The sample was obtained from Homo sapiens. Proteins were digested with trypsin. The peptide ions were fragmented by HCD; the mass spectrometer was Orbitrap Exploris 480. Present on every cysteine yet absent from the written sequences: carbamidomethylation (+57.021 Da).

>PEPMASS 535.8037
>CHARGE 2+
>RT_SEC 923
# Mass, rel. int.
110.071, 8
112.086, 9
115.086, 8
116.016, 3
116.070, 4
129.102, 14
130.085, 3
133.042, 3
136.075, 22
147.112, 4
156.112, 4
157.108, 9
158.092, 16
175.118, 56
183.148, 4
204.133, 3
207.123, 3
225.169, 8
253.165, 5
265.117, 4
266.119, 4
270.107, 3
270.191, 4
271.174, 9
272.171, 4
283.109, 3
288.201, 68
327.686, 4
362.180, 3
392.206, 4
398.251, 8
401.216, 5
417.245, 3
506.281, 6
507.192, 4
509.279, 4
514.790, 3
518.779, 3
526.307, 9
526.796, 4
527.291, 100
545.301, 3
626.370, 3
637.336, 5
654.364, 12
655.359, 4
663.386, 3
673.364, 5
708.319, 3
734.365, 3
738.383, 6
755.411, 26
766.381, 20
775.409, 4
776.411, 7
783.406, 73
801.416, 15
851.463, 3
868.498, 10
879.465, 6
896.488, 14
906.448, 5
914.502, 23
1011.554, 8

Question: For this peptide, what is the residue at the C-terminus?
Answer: Arginine [R].

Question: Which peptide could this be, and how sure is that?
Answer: RLQQQELR
Est. probability: 99%
Next best: none close

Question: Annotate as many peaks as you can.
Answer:
  527.291 parent-17^2
  783.406 b6
  288.201 y2
  175.118 y1
  755.411 a6
  914.502 y7
  766.381 b6-17
  158.092 y1-17
  801.416 y6
  896.488 b7
  654.364 b5
  868.498 a7
  526.307 b4
  157.108 y1-18
  271.174 y2-17
  112.086 Imm-R-17
  398.251 b3
  879.465 b7-17
  673.364 y5
  253.165 b2-17
  637.336 b5-17
  401.216 y6^2
  270.191 b2
  327.686 b5^2
  509.279 b4-17
  526.796 parent-18^2
  392.206 b6^2
  545.301 y4
  626.370 a5
  417.245 y3

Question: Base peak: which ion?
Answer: The m/z 527.291 peak is parent-17^2, meaning the whole peptide after loss of ammonia.